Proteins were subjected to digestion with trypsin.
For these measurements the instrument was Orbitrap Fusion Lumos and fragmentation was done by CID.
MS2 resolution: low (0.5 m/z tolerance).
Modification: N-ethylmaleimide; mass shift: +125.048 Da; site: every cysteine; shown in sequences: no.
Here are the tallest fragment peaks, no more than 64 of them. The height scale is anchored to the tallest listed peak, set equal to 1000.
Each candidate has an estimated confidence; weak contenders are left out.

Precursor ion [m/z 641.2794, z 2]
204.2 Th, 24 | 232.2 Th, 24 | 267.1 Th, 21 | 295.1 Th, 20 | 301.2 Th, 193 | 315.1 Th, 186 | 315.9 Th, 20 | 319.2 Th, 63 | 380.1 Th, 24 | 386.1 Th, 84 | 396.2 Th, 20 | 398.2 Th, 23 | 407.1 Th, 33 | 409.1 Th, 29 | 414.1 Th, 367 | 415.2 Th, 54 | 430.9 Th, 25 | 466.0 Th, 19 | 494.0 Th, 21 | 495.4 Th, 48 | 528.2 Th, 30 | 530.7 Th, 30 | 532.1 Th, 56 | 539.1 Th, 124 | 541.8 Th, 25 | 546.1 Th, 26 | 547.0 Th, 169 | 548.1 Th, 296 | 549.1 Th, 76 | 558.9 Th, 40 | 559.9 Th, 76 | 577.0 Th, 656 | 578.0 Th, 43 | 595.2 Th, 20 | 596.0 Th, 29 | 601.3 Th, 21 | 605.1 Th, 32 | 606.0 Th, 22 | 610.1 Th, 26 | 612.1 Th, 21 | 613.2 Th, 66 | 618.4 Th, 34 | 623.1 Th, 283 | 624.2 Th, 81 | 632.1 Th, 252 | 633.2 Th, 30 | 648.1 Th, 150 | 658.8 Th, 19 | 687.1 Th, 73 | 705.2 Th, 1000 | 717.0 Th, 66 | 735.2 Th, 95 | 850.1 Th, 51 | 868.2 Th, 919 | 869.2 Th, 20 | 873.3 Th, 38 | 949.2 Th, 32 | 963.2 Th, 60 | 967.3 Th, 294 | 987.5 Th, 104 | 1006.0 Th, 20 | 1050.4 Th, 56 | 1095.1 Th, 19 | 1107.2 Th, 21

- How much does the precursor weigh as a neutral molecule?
  1280.544 Da [(m/z − 1.00728) × 2].

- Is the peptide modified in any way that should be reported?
  No modification to report.

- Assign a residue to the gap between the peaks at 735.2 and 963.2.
  For a gap of 228.0, the match is cysteine (C) with N-ethylmaleimide, with residue mass 228.1.

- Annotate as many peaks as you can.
  - 232.2: y2
- 315.1: b3
- 319.2: y3
- 386.1: a4
- 396.2: b4-H2O
- 414.1: b4
- 415.2: b4 iso1
- 539.1: y9-H2O^2
- 547.0: y4
- 548.1: y9^2
- 577.0: b5
- 578.0: b5 iso1
- 632.1: parent-H2O^2
- 648.1: y5
- 687.1: y6-H2O
- 705.2: y6
- 735.2: b7
- 868.2: y7
- 869.2: y7 iso1
- 963.2: b8
- 967.3: y8
- 1050.4: b9

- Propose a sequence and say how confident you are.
  1) GEQVYGTCSGR [confident]

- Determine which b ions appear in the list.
  b3, b4, b5, b7, b8 and b9.

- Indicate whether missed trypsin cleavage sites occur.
  No.

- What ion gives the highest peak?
  m/z 705.2 = y6; the last 6 residues (GTCSGR), charge 1+.